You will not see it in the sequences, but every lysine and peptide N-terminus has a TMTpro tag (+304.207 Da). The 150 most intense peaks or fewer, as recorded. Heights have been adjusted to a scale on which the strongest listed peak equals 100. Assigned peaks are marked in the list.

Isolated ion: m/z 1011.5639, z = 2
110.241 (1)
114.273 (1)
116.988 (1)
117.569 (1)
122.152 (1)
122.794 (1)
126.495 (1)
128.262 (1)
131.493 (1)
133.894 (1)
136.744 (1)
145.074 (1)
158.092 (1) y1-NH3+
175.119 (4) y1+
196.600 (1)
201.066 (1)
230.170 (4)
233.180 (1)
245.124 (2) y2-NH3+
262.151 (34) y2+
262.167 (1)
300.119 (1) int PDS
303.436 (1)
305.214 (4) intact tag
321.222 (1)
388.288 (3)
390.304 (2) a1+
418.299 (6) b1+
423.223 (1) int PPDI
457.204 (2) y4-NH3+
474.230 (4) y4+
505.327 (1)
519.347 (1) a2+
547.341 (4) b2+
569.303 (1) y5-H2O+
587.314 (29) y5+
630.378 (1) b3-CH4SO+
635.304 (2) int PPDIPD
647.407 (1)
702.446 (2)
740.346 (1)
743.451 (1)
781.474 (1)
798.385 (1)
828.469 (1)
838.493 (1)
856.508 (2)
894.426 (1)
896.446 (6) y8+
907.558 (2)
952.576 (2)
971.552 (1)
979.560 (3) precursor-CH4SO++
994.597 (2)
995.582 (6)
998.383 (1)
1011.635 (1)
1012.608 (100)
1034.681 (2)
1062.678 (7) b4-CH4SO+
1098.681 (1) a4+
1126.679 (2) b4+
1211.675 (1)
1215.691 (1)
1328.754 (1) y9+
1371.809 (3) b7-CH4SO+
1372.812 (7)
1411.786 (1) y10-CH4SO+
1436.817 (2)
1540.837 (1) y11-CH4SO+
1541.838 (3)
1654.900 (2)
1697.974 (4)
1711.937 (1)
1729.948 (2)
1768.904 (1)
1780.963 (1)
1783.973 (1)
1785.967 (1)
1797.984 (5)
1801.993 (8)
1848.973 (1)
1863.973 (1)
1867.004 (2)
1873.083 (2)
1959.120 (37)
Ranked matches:
  LEM[Oxidation]KPPDIPDSR 99%
Monoisotopic mass: 2021.1113 Da; Error: +1.0 ppm; Cleavages seen: 8 of 11; Protein: Titin (Ttn, A2ASS6); Observed mass: 2021.113 Da; Stretches of unproven order: P5-D7, P9-D10

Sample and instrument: Sample organism: Mus musculus. Sample conditions: strain: C57BL/6J; genotype: wild type; mixed in run: ages 6, 15, 24 and 30 months. Protease for the digest: trypsin. Spectra were acquired on Orbitrap Fusion Lumos.